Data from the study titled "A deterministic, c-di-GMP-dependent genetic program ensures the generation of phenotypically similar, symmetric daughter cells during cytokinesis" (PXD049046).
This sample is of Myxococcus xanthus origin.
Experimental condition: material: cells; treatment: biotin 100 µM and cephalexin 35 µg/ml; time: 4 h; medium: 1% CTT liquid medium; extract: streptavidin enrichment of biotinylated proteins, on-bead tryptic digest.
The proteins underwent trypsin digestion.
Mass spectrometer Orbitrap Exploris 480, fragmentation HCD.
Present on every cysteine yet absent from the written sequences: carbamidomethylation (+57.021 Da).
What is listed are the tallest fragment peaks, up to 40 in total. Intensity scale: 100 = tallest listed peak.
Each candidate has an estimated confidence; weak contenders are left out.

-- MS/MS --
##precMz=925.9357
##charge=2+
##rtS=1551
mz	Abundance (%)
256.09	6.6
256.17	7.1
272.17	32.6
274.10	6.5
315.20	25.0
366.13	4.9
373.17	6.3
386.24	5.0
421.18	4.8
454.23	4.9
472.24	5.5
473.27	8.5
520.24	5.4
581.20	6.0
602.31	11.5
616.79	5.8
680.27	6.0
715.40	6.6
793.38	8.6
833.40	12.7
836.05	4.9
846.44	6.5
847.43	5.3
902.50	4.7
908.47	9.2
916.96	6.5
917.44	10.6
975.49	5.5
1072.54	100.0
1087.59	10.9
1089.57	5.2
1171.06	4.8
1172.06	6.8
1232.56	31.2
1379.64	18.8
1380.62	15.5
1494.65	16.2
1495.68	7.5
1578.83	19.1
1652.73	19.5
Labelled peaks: [(315.20, "y(3)"), (386.24, "y(4)"), (473.27, "y(5)"), (602.31, "y(6)"), (715.40, "y(7)"), (846.44, "y(8)"), (975.49, "y(9)"), (1072.54, "y(10)"), (1232.56, "y(11)"), (616.79, "y(11)²⁺"), (1379.64, "y(12)"), (1494.65, "y(13)"), (1652.73, "y(15)"), (256.17, "b(3)"), (472.24, "b(5)"), (454.23, "b(5)-H2O"), (256.09, "int. GTD-H2O"), (274.10, "int. GTD"), (373.17, "int. VGTD"), (421.18, "int. GTDF")]
Suggested sequence: VVGTDFCPEMLESAPAK
Est. probability: 99%
PTMs: only the fixed ones
Order not fixed by the main ion series: P15-K17